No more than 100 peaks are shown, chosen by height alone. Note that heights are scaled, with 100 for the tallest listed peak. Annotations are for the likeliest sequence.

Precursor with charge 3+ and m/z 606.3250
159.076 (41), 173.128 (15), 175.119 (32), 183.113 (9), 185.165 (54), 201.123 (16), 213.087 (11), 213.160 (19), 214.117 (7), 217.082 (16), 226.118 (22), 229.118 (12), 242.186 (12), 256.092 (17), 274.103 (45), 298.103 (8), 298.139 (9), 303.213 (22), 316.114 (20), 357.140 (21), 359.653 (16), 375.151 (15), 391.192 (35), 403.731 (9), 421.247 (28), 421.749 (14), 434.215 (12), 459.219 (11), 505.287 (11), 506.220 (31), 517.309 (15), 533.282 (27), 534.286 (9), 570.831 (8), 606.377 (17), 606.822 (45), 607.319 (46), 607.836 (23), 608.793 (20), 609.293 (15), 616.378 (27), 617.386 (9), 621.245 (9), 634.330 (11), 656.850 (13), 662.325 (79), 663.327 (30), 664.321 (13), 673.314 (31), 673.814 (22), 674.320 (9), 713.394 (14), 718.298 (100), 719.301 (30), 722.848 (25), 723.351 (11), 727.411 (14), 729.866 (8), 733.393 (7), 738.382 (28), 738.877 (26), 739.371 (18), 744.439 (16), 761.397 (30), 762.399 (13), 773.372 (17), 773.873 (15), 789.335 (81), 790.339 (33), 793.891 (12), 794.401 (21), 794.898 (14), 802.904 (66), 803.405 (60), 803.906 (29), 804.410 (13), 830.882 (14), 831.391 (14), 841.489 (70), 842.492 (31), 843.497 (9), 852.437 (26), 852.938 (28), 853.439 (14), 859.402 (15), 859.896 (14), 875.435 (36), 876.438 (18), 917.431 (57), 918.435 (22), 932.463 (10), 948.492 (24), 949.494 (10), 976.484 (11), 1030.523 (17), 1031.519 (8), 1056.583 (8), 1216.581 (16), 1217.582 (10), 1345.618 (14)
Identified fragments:
y2+: 303.21
y7++: 421.25
y7++ 13C: 421.75
b4+: 434.22
a5+: 505.29
y4+: 517.31
b5+: 533.28
b5+ 13C: 534.29
y5+: 616.38
y5+ 13C: 617.39
y11-NH3++: 634.33
b6+: 662.33
b6+ 13C: 663.33
y6-NH3+: 727.41
y6+: 744.44
b7+: 761.40
b7+ 13C: 762.40
y7+: 841.49
y7+ 13C: 842.49
y7+ 13C2: 843.50
b8+: 875.44
b8+ 13C: 876.44
a9+: 948.49
a9+ 13C: 949.49
b9+: 976.48
y9+: 1056.58
Matches:
1) RGGYVEVNTPQVVDRK (near certain)
Mods: none
Theoretical neutral mass: 1815.9591 Da
Error: -3.3 ppm
Intensity explained: 26%
Cleavages seen: 10 of 15
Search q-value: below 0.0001
Protein match: Threonine--tRNA ligase (thrS, Q5LTX8)
Protein positions: 291-306
Species: Ruegeria pomeroyi
Precursor neutral mass: 1815.953 Da
Probably mixed in: TGDTVEGEIKAPDDSER, charge 3, m/z 606.95; its peaks: b2+ 159.08, y1+ 175.12, b3+ 274.10, b4+ 375.15, y3+ 391.19, y4+ 506.22, y5+ 621.25, y6+ 718.30, y7+ 789.34, y8+ 917.43, y11+ 1216.58, y12+ 1345.62

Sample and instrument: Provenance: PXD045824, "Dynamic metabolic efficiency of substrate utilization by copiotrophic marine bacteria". The study covers Alteromonas macleodii and Ruegeria pomeroyi DSS-3. Sample details: strain: DSS-3; material: cells; medium: acetate. The proteins were cleaved with trypsin. Mass spectrometer: Orbitrap Fusion.